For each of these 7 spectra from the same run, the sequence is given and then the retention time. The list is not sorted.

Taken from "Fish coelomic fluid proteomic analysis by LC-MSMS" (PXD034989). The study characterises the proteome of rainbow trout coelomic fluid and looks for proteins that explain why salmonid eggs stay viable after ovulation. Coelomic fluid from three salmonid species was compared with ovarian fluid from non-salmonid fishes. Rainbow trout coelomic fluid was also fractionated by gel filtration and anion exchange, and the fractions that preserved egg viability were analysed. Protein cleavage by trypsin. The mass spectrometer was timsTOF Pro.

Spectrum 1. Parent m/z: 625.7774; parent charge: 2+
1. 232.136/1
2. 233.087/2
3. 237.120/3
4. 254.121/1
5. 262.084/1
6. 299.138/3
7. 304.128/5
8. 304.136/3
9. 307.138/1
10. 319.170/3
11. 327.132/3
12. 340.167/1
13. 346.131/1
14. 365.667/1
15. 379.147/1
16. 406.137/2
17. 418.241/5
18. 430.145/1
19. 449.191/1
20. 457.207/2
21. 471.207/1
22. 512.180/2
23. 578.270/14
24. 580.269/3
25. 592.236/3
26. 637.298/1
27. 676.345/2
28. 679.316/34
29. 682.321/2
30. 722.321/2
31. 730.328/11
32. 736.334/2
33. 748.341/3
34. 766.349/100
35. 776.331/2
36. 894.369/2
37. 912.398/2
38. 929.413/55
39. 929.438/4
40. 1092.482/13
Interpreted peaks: 232.136 (y(2)+); 262.084 (internal TC[Carbamidomethyl]); 299.138 (internal YY-CO); 304.128 (b(3)-H2O+); 319.170 (y(3)+); 327.132 (internal YY); 340.167 (y(6)++); 418.241 (y(4)+); 512.180 (internal YSTC[Carbamidomethyl]); 578.270 (y(5)+); 679.316 (y(6)+); 748.341 (y(7)-H2O+); 766.349 (y(7)+); 912.398 (y(8)-NH3+); 929.413 (y(8)+); 1092.482 (y(9)+)
Candidates, best first:
  GTYYSTC[Carbamidomethyl]VSGR	very high, 99%
Eluted at 20.8 min

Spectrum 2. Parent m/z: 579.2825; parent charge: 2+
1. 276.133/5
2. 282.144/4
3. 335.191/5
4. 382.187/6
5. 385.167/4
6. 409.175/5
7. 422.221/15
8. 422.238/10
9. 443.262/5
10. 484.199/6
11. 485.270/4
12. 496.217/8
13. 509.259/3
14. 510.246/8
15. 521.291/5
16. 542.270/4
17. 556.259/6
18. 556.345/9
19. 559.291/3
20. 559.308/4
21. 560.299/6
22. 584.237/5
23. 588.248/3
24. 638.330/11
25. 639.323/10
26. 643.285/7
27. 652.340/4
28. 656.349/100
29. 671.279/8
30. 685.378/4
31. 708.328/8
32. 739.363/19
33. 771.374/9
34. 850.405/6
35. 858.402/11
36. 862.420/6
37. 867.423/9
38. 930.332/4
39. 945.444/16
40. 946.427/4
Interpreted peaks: 276.133 (internal FQ); 282.144 (b(3)-H2O+); 382.187 (internal PHF); 422.238 (y(3)+); 484.199 (b(5)-H2O+); 510.246 (internal PHFQ); 542.270 (y(4)-NH3+); 559.291 (y(4)+); 639.323 (y(5)-NH3+); 656.349 (y(5)+); 771.374 (y(6)+); 858.402 (y(7)+); 945.444 (y(8)+)
Candidates, best first:
  [Acetyl]-GLSSDPHFQK	very high, 99%
Probably co-isolated: SGFQSMVSTSK (2+), giving 335.191 (y(3)+); 422.221 (y(4)+); 521.291 (y(5)+); 739.363 (y(7)+); 867.423 (y(8)+)
Eluted at 29.5 min

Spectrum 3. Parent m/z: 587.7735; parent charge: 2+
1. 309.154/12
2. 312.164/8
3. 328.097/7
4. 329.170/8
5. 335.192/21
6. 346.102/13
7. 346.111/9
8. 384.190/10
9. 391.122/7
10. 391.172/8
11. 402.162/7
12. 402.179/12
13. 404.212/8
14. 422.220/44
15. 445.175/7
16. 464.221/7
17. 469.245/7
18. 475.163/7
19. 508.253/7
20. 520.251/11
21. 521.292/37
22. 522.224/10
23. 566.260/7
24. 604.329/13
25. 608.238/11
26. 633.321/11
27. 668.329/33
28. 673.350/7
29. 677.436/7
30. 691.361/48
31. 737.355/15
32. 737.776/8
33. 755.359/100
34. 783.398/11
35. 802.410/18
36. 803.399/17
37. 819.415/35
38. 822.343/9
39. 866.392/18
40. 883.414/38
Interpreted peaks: 335.192 (y(3)+); 402.179 (b(4)-H2O+); 404.212 (y(4)-H2O+); 422.220 (y(4)+); 521.292 (y(5)+); 604.329 (y(6)-CH4SO+); 668.329 (y(6)+); 691.361 (y(7)-CH4SO+); 737.355 (y(7)-H2O+); 755.359 (y(7)+); 819.415 (y(8)-CH4SO+); 822.343 (b(8)-H2O+); 866.392 (y(8)-NH3+); 883.414 (y(8)+)
Candidates, best first:
  SGFQSM[Oxidation]VSTSK	very high, 99%
Eluted at 13.8 min

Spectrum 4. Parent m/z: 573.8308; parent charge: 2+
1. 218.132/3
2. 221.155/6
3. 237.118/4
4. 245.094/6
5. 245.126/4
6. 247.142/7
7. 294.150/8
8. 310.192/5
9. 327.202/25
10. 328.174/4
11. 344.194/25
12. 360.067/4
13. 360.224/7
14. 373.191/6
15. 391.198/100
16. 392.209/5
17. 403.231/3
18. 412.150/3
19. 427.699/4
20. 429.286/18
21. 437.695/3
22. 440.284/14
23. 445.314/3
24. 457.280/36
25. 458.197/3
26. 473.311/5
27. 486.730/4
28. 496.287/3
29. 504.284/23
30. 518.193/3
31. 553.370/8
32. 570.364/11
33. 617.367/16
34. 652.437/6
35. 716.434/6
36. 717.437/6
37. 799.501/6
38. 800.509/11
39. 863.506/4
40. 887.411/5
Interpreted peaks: 294.150 (y(2)+); 327.202 (y(3)-CH4SO+); 344.194 (internal VPF); 373.191 (y(3)-H2O+); 391.198 (y(3)+); 440.284 (y(4)-CH4SO+); 457.280 (internal PFVI); 473.311 (internal FVII); 504.284 (y(4)+); 553.370 (y(5)-CH4SO+); 570.364 (internal PFVII); 617.367 (y(5)+); 652.437 (y(6)-CH4SO+); 716.434 (y(6)+); 799.501 (y(7)-CH4SO+); 863.506 (y(7)+)
Candidates, best first:
  SVPFVIIPM[Oxidation]K	very high, 99%
Eluted at 67.1 min

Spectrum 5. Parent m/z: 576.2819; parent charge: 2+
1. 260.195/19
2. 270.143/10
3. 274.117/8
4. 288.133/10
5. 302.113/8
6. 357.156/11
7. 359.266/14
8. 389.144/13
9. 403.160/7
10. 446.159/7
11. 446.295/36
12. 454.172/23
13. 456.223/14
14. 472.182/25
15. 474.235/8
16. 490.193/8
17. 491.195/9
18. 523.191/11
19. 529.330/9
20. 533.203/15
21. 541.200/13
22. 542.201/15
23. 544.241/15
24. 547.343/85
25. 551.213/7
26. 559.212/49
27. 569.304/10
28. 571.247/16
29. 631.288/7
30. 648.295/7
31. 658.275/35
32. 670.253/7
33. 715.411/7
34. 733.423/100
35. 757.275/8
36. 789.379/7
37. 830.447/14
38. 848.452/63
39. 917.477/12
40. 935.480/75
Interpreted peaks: 260.195 (y(2)+); 274.117 (internal DW-CO); 288.133 (internal WT); 302.113 (internal DW); 359.266 (y(3)+); 389.144 (internal SDW); 403.160 (internal DWT); 446.295 (y(4)+); 474.235 (internal WTSV); 490.193 (internal TSDW); 529.330 (y(5)-H2O+); 547.343 (y(5)+); 715.411 (y(6)-H2O+); 733.423 (y(6)+); 830.447 (y(7)-H2O+); 848.452 (y(7)+); 917.477 (y(8)-H2O+); 935.480 (y(8)+)
Candidates, best first:
  DTSDWTSVLK	very high, 99%
Eluted at 60.8 min

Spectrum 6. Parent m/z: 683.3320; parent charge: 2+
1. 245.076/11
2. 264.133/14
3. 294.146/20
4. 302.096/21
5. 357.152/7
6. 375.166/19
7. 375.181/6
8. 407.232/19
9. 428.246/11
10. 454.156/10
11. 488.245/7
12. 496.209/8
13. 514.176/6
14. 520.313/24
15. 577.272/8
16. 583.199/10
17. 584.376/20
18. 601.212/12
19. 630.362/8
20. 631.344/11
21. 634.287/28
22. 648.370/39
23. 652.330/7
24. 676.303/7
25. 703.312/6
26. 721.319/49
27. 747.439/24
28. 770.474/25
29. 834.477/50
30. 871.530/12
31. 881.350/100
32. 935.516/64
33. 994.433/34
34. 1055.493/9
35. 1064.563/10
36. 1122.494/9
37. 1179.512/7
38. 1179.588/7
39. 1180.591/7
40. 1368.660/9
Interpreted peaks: 245.076 (internal ED); 294.146 (y(2)+); 302.096 (b(3)+); 407.232 (y(3)+); 428.246 (internal SVQL); 514.176 (b(5)-H2O+); 520.313 (y(4)+); 584.376 (y(5)-CH4SO+); 601.212 (b(6)-H2O+); 631.344 (y(5)-NH3+); 648.370 (y(5)+); 747.439 (y(6)+); 770.474 (y(7)-CH4SO+); 834.477 (y(7)+); 935.516 (y(8)+); 1055.493 (b(10)-NH3+); 1064.563 (y(9)+); 1179.588 (y(10)+); 1180.591 (y(10)+ M+1)
Candidates, best first:
  GEDETSVQLIM[Oxidation]K	very high, 99%
Eluted at 35.6 min

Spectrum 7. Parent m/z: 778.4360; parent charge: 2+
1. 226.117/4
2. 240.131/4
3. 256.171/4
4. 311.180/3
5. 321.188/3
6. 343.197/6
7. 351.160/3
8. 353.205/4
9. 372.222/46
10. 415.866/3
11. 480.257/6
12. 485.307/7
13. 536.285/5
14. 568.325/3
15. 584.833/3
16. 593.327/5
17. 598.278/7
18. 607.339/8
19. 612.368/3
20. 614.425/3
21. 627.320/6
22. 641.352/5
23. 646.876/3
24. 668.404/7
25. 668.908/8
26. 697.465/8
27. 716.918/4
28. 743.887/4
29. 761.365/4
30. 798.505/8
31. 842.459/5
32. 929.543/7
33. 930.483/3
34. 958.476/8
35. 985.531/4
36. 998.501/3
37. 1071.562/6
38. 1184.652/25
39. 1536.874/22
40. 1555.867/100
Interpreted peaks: 226.117 (b(2)-H2O+); 343.197 (b(3)+); 372.222 (y(3)+); 480.257 (b(4)+); 485.307 (y(4)+); 536.285 (b(9)++); 607.339 (y(10)++); 627.320 (b(5)+); 641.352 (b(11)++); 697.465 (y(6)+); 798.505 (y(7)+); 929.543 (y(8)+); 930.483 (a(8)+); 958.476 (b(8)+); 1071.562 (b(9)+); 1184.652 (b(10)+); 1555.867 (parent+)
Candidates, best first:
  DKVHFMTVLLPQK	very high, 99%
Eluted at 57.4 min